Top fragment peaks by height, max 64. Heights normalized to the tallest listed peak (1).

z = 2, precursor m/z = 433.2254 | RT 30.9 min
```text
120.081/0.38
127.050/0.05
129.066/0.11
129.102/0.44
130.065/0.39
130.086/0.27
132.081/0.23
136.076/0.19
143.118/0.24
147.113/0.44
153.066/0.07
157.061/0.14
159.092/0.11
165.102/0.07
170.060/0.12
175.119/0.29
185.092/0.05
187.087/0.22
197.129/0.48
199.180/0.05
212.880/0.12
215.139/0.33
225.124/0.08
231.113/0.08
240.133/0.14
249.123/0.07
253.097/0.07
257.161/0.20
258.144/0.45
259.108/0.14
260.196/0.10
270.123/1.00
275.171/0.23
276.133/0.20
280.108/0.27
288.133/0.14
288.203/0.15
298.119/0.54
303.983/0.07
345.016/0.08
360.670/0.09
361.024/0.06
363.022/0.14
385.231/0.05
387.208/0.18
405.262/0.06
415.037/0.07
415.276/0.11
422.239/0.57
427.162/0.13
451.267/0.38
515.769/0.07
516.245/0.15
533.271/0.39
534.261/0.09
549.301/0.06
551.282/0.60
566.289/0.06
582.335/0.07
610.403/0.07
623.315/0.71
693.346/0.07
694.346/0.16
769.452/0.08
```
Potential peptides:
1. EIGDYIR: medium, 80%
2. KEGEKM(ox)K: very low, 15%
More than one sequence is compatible with the scan.
Peak annotations (best match): 175.119 = y1 | 288.203 = y2 | 451.267 = y3 | 566.289 = y4 | 623.315 = y5 | 225.124 = b2-H2O | 215.139 = a2 | 136.076 = imm. Y

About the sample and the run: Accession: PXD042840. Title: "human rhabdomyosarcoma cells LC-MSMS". Sample origin: Homo sapiens. The sample: strain: RD cell line; EV-A71 strain H; material: cells; medium: DMEM with 2% FBS; treatment: EV-A71 infection + vehicle (PBS); dose: MOI 0.01; time: 24 h. Peptides were generated by digestion with trypsin. The peptide ions were fragmented by HCD; the mass spectrometer was Q Exactive HF.